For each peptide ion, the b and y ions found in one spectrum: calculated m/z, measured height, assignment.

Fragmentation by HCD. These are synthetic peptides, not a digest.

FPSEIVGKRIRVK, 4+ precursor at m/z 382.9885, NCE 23
147.113 2 y1
245.128 2 b2
286.199 1 y7+++
319.222 1 y8+++
332.160 1 b3
356.917 2 y9+++
376.557 3 b10+++
399.931 1 y10+++
400.285 1 y6++
428.796 18 y7++
428.942 11 y11+++
461.203 4 b4
461.293 100 y12+++
478.330 14 y8++
507.790 1 b9++
534.872 6 y9++
574.287 3 b5
599.393 5 y10++
642.909 11 y11++

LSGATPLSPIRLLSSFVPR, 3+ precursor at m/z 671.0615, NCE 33
175.119 1 y1
201.123 7 b2
258.145 4 b3
272.172 2 y2
329.182 3 b4
371.240 1 y3
430.230 3 b5
518.309 1 y4
537.825 1 y9++
605.341 1 y5
642.893 7 y11++
686.409 12 y12++
692.373 4 y6
742.951 6 y13++
791.477 100 y14++
805.457 1 y7
842.001 24 y15++
877.520 5 y16++
906.031 36 y17++
918.541 1 y8
949.547 26 y18++

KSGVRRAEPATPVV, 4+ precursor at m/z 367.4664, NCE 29
118.086 45 y1
217.155 1 y2
295.507 2 b8+++
314.207 1 y3
327.858 2 b9+++
351.537 22 b10+++
385.219 61 b11+++
417.570 8 b12+++
417.910 5 y12+++
442.757 8 b8++
470.267 1 y9++
491.283 4 b9++
526.802 68 b10++
577.325 100 b11++

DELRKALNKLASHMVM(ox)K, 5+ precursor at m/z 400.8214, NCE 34
147.113 100 y1
245.077 33 b2
262.632 5 y4++
294.148 54 y2
331.162 49 y5++
357.201 9 b6++
374.678 29 y6++
393.217 42 y3
410.196 53 y7++
413.743 8 b7++
447.261 10 b12+++
466.738 21 y8++
492.948 7 b13+++
524.257 35 y4
534.812 18 b9++
661.316 12 y5
826.478 9 b7
940.521 6 b8

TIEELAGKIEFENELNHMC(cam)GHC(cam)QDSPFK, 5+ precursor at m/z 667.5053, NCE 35
147.113 39 y1
215.139 100 b2
294.181 22 y2
344.182 9 b3
391.234 55 y3
441.195 4 y7++
473.224 5 b4
478.266 55 y4
478.277 55 b9++
509.724 5 y8++
538.235 4 y9++
593.293 12 y5
721.352 11 y6
752.300 19 y12++
809.321 15 y13++
881.382 29 y7
930.385 6 y15++
987.406 10 y16++
1051.927 6 y17++
1075.463 12 y9
1125.462 5 y18++
1189.983 10 y19++
1235.493 18 y10
1366.534 17 y11
1503.593 6 y12

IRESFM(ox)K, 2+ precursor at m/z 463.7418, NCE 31
147.113 100 y1
270.192 9 b2
294.148 12 y2
317.171 4 b5++
390.689 5 b6++
399.235 13 b3
407.200 5 y6++
486.267 22 b4
633.336 80 b5
657.291 4 y5
780.371 18 b6

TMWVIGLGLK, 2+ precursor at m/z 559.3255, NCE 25
147.113 1 y1
233.095 24 b2
317.218 4 y3
419.175 12 b3
430.302 1 y4
443.281 23 y8++
487.324 16 y5
508.802 3 y9++
518.243 6 b4
600.408 29 y6
631.327 1 b5
699.476 31 y7
885.556 100 y8
1016.596 1 y9

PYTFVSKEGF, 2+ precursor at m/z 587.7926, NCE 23
166.086 21 y1
223.108 8 y2
261.123 59 b2
352.150 4 y3
362.171 22 b3
476.742 8 b8++
480.245 13 y4
505.253 8 b9++
509.239 11 b4
567.277 33 y5
608.308 14 b5
666.346 25 y6
813.414 34 y7
823.435 4 b7
914.462 100 y8
952.477 5 b8
1009.499 7 b9
1077.525 16 y9

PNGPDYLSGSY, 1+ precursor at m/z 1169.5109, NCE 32
182.081 4 y1
212.103 24 b2
269.124 29 b3
326.135 4 y3
366.177 5 b4
413.167 7 y4
481.204 100 b5
526.251 15 y5
644.267 67 b6
689.314 9 y6
757.352 34 b7
844.384 16 b8
901.394 23 y8
901.405 23 b9
958.415 27 y9
988.437 10 b10
1072.458 4 y10

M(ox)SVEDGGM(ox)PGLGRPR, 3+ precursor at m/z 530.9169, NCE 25
175.119 1 y1
235.075 24 b2
272.172 1 y2
334.143 22 b3
376.730 5 y7++
450.248 1 y8++
463.186 4 b4
478.758 4 y9++
507.269 32 y10++
564.783 45 y11++
578.213 3 b5
629.304 100 y12++
678.838 47 y13++
722.354 21 y14++
752.453 1 y7

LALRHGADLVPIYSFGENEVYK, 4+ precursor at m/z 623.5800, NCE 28
147.113 8 y1
185.128 2 b2
296.190 1 b5++
310.176 14 y2
324.701 1 b6++
349.542 1 b10+++
360.219 1 b7++
381.893 3 b11+++
409.245 5 y3
417.733 38 b8++
419.701 1 y7++
454.314 1 b4
474.275 67 b9++
493.235 7 y8++
502.952 2 b14+++
523.809 100 b10++
536.751 1 y9++
538.287 3 y4
572.335 36 b11++
591.373 1 b5
618.283 1 y10++
628.877 28 b12++
652.330 9 y5
710.409 5 b13++
753.925 3 b14++
772.885 1 y13++
781.373 8 y6
834.458 5 b8
838.394 45 y7
855.970 1 b16++
947.542 7 b9
985.463 13 y8
1042.034 1 b19++
1046.611 31 b10
1072.495 14 y9
1235.558 4 y10
1256.747 1 b12

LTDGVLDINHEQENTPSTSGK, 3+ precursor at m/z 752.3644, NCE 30
147.113 7 y1
204.134 13 y2
215.139 46 b2
288.653 2 y6++
291.166 20 y3
330.166 7 b3
387.187 14 b4
392.214 9 y4
479.246 5 y5
486.256 13 b5
576.299 64 y6
599.340 2 b6
657.800 11 y12++
677.346 12 y7
714.367 3 b7
714.821 20 y13++
771.363 21 y14++
791.389 11 y8
828.877 38 y15++
885.419 100 y16++
920.432 10 y9
934.953 10 y17++
963.464 40 y18++
1020.977 71 y19++
1048.491 10 y10
1071.501 28 y20++
1177.533 13 y11
1314.592 6 y12
1428.635 8 y13